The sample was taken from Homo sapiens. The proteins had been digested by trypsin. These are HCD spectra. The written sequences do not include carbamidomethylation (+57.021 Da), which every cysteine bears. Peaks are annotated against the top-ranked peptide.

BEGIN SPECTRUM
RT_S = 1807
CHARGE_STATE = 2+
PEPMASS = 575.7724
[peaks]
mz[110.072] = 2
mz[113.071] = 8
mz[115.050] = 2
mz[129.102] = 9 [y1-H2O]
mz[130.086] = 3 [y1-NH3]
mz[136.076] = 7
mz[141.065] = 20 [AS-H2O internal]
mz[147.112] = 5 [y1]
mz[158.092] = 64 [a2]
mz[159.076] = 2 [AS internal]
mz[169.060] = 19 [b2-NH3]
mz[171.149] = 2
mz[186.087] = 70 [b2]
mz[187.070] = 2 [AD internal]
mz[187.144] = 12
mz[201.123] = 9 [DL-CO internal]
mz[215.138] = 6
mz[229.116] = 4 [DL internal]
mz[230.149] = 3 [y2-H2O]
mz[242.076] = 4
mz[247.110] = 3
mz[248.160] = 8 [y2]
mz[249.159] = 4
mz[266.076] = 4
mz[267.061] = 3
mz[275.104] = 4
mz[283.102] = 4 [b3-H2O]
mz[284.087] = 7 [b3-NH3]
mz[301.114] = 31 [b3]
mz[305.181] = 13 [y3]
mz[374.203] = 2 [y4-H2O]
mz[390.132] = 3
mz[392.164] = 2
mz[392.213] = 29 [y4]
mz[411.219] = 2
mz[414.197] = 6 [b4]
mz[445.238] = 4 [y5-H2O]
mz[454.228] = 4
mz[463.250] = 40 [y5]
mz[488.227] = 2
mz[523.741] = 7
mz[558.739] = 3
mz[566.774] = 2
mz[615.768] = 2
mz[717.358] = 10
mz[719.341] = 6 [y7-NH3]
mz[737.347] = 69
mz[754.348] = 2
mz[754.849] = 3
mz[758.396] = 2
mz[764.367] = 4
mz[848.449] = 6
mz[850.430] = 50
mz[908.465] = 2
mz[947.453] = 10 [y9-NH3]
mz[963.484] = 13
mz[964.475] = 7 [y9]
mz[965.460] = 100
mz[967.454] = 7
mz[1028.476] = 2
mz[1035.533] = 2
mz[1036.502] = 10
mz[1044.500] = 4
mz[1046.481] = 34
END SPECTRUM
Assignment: NADLCIASGTK with an M+1 precursor
Assignment confidence: 90%
PTMs: only the fixed ones; Cleavages seen: 8 of 10; Organism: Homo sapiens; Measured neutral mass: 1149.530 Da (M+1 peak)